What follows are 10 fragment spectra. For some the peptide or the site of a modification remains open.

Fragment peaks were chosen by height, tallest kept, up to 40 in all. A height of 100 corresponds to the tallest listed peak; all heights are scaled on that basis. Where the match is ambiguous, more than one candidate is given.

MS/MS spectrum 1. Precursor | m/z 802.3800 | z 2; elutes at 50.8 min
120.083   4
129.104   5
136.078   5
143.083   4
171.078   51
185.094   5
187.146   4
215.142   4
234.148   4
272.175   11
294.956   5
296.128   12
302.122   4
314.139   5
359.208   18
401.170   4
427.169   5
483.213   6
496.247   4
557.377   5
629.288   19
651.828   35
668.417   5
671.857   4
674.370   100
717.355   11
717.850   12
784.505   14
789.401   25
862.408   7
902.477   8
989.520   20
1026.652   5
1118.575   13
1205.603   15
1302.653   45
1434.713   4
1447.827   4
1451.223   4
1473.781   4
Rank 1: (ac)-QMPSESLDPAFSPR
Estimated confidence: firm
Fragment matches:
120.083	immonium F
143.083	a1
171.078	b1
185.094	internal-PS
272.175	y2
296.128	internal-PSE-H2O
302.122	b2
314.139	internal-PSE
359.208	y3
401.170	internal-PSES
629.288	internal-PSESLD
651.828	y12²⁺
674.370	y6
717.355	y13²⁺
717.850	y13²⁺ M+1
789.401	y7
902.477	y8
989.520	y9
1118.575	y10
1205.603	y11
1302.653	y12

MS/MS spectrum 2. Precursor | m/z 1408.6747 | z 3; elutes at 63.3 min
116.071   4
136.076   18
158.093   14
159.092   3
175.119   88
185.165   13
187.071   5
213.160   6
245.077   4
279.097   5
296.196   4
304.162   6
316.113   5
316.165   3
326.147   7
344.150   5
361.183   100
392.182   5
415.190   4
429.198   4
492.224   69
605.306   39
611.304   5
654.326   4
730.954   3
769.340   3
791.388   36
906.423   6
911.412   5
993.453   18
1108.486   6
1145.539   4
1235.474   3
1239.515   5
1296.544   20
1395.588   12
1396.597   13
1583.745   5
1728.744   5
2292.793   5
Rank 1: VLYDYDAANSTELSLLADEVITVFSVVGMDSDWLMGER
Estimated confidence: good
Fragment matches:
136.076	immonium Y
158.093	y1-NH3
159.092	immonium W
175.119	y1
185.165	a2
187.071	internal-DA
213.160	b2
245.077	internal-DE
279.097	internal-YD
304.162	y2
316.113	internal-ADE
344.150	y3-NH3
361.183	y3
392.182	internal-LYD
429.198	internal-LADE
492.224	y4
605.306	y5
769.340	b6
791.388	y6
906.423	y7
911.412	b8
993.453	y8
1108.486	y9
1239.515	y10
1296.544	y11
1395.588	y12
1396.597	y12 M+1
1728.744	y15

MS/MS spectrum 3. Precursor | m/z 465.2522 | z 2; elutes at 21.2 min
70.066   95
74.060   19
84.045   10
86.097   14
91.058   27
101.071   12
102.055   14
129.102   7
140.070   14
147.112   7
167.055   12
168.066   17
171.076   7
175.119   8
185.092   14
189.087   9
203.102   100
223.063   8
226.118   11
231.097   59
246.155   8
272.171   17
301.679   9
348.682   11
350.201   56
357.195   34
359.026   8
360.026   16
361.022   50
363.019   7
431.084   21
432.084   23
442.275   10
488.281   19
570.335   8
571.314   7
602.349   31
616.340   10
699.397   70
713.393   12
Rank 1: TEPPGSITK
Estimated confidence: fair
Fragment matches:
70.066	immonium P
74.060	a1
84.045	immonium E-H2O
86.097	immonium L/I
102.055	immonium E
129.102	y1-H2O
147.112	y1
203.102	a2
231.097	b2
301.679	y6²⁺
350.201	y7²⁺
602.349	y6
699.397	y7

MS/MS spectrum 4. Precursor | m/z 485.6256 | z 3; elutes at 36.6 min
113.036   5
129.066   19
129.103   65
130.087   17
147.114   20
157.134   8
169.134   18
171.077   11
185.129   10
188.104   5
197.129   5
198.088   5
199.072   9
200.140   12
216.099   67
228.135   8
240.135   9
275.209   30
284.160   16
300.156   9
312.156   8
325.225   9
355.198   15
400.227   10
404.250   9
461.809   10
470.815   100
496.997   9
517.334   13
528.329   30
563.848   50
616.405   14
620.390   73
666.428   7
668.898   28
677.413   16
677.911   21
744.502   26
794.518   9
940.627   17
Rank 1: TNLADPVKVIEKK
Estimated confidence: firm
Fragment matches:
129.103	y1-H2O
130.087	y1-NH3
147.114	y1
157.134	internal-LA-CO
169.134	internal-PV-CO
185.129	internal-LA
188.104	a2
197.129	internal-PV
198.088	b2-H2O
199.072	b2-NH3
200.140	internal-NL-CO
216.099	b2
228.135	internal-NL
275.209	y2
300.156	internal-LAD
312.156	b3-NH3
325.225	internal-PVK
404.250	y3
461.809	y8-H2O²⁺
470.815	y8²⁺
517.334	y4
528.329	y9²⁺
563.848	y10²⁺
616.405	y5
620.390	y11²⁺
668.898	y12-NH3²⁺
677.413	y12²⁺
677.911	y12²⁺ M+1
744.502	y6
940.627	y8

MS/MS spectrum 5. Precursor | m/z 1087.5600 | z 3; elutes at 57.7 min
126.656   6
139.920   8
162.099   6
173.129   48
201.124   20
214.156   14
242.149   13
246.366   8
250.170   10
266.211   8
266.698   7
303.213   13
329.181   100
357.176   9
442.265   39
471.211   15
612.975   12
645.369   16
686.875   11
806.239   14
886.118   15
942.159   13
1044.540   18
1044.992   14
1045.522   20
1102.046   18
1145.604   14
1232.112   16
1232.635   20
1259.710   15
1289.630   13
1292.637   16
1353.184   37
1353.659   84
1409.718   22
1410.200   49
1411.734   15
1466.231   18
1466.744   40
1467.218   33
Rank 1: TVQILGADFILSLGDN(deam)FYFTGVQDINDKR
Estimated confidence: good
Fragment matches:
173.129	a2
201.124	b2
214.156	internal-QI-CO
242.149	internal-QI
303.213	y2
329.181	b3
357.176	internal-QDI
442.265	b4
645.369	y5
1044.540	y9
1102.046	y19²⁺
1145.604	y10
1232.112	y21²⁺
1289.630	y22²⁺
1353.659	y24²⁺
1410.200	y25²⁺
1466.744	y26²⁺

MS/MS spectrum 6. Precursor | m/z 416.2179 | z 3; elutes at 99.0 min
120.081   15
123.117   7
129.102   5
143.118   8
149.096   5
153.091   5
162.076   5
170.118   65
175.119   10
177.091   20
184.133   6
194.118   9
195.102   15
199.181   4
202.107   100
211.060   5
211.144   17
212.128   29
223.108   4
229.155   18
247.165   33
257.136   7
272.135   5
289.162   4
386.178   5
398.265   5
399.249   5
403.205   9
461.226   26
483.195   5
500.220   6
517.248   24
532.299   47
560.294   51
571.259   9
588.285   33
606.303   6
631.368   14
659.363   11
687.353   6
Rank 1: (carb)-GRFGVVANNNR
Estimated confidence: firm
Fragment matches:
120.081	immonium F
175.119	y1
202.107	y3²⁺
257.136	b2
272.135	y2-NH3
289.162	y2
386.178	y3-NH3
403.205	y3
461.226	b4
500.220	y4-NH3
517.248	y4
532.299	a5
560.294	b5
571.259	y5-NH3
588.285	y5
631.368	a6
659.363	b6
687.353	y6

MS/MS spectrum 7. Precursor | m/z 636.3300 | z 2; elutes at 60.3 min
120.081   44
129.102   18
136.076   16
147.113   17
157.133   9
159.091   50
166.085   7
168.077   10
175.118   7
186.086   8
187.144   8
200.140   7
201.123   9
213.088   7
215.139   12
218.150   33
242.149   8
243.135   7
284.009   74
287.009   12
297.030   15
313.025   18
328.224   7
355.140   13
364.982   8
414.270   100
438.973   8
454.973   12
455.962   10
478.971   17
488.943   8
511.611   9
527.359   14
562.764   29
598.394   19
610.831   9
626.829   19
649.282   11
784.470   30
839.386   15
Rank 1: QGWDWALPVAK selected as M+1
Estimated confidence: good
Fragment matches:
129.102	y1-H2O
147.113	y1
159.091	immonium W
168.077	b2-H2O
186.086	b2
200.140	y2-H2O
201.123	y2-NH3
218.150	y2
355.140	b3-NH3
414.270	y4
527.359	y5
598.394	y6
626.829	precursor-H2O²⁺
784.470	y7
839.386	b7-H2O

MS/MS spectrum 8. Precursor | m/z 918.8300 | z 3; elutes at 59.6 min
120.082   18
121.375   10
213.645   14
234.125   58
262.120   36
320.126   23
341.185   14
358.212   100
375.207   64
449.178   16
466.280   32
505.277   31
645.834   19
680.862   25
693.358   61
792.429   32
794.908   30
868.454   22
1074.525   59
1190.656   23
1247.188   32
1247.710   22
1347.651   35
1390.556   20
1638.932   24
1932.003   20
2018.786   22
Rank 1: NFIVQSRPEFAALDFILVTSFPNK selected as M+1
Estimated confidence: good
Fragment matches:
120.082	immonium F
234.125	a2
262.120	b2
341.185	y3-NH3
358.212	y3
375.207	b3
505.277	y4
680.862	b12²⁺
693.358	y6
792.429	y7
794.908	b14²⁺
868.454	b15²⁺
1247.188	b22²⁺

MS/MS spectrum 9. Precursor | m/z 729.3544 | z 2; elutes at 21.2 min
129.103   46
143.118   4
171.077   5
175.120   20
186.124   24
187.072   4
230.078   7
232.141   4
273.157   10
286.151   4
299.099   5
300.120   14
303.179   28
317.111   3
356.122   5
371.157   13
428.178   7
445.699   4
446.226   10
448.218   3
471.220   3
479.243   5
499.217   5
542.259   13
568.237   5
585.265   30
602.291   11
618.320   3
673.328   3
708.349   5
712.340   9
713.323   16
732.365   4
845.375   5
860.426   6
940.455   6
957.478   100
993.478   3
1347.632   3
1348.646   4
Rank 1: (ac)-GESGKPGANGLSGER
Estimated confidence: good
Fragment matches:
175.120	y1
273.157	internal-SGK
286.151	y2-H2O
448.218	y4
479.243	y10²⁺
618.320	y6
732.365	y7
860.426	y9
940.455	y10-NH3
957.478	y10

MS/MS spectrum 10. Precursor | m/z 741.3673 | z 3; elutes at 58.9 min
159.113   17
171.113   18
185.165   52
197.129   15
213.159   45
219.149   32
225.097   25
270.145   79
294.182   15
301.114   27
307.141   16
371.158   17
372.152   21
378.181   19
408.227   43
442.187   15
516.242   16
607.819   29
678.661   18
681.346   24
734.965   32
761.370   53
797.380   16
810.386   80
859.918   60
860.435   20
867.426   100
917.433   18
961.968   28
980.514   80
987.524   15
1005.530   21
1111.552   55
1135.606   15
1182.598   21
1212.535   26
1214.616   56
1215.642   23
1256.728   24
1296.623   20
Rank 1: GLQGFVGSTC(cam)PHIC(cam)TVVNFK selected as M+1
Estimated confidence: good
Fragment matches:
171.113	b2
294.182	y2
408.227	y3
607.819	y10²⁺
810.386	y14²⁺
859.918	y15²⁺
867.426	y7
961.968	y17²⁺
980.514	y8
1214.616	y10

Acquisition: The biological source of the sample is Homo sapiens. The sample was digested using trypsin. Fragmented using HCD.